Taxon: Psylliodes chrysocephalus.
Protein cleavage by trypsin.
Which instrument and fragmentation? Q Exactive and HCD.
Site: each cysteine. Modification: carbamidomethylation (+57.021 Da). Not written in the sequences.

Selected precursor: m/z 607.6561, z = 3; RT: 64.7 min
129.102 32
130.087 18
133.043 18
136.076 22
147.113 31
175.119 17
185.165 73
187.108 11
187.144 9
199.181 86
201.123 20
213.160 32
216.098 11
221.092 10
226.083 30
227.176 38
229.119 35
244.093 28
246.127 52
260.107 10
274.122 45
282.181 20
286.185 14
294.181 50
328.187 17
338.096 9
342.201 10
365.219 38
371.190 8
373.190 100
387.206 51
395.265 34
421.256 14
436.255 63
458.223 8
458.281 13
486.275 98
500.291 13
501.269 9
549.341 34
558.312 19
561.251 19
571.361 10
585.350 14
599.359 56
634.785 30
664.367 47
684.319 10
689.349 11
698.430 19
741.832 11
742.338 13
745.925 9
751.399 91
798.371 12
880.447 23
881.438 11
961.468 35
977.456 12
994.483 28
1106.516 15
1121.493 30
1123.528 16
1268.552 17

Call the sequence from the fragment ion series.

The uncharged mass of the precursor at m/z 607.6561 (3+) is 1819.946 Da.

The y series is read from the C-terminus and starts from water plus a proton (19.018):
y1 147.113: +128.095 = K
y2 294.181: +147.068 = F
y3 365.219: +71.038 = A
y4 436.255: +71.036 = A
y5 549.341: +113.086 = L/I
y6 664.367: +115.026 = D
y7 751.399: +87.032 = S
y8 880.447: +129.048 = E
y9 994.483: +114.036 = N
y10 1123.528: +129.045 = E
The whole peptide (MH+) lies 697.43 above the last y ion, matching residues not identified by this step

b-ion ladder, read starting at the N-terminus, from a single proton (1.007):
b2 213.160: +212.153 = maybe L/I + V; order not shown
b3 373.190: +160.030 = C(+57.02)
b4 486.275: +113.085 = L/I
b5 599.359: +113.084 = L/I
b6 698.430: +99.071 = V

The steps fix <gap 212.153>CLLVENESDLAAFK, where a mass stands for residues that they leave open. Read L as L or I.

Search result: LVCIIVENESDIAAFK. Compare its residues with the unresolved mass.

212.153: LV, 212.152 by calculation
Calculated mass 1819.939 Da; observed 1819.946 Da.

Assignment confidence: 99%
Fragment ions: 129.102 is y1-H2O | 130.087 is y1-NH3 | 133.043 is Imm-C(cam) | 147.113 is y1 | 185.165 is a2 | 201.123 is internal VE-CO | 213.160 is b2 | 216.098 is internal EN-CO | 226.083 is internal EN-H2O | 229.119 is internal VE | 244.093 is internal EN | 246.127 is internal CI-CO | 260.107 is internal VC | 274.122 is internal CI | 294.181 is y2 | 342.201 is internal IVE | 365.219 is y3 | 371.190 is internal DIAA | 373.190 is b3 | 387.206 is internal CII | 436.255 is y4 | 458.281 is a4 | 486.275 is b4 | 549.341 is y5 | 571.361 is a5 | 599.359 is b5 | 664.367 is y6 | 698.430 is b6 | 751.399 is y7 | 880.447 is y8 | 977.456 is y9-NH3 | 994.483 is y9 | 1123.528 is y10
Further peaks fit a co-eluting peptide: LILDVFCGSQMHFVR [z=3] - 175.119 is y1 | 227.176 is b2 | 421.256 is y3 | 558.312 is y4 | 961.468 is y8 | 1121.493 is y9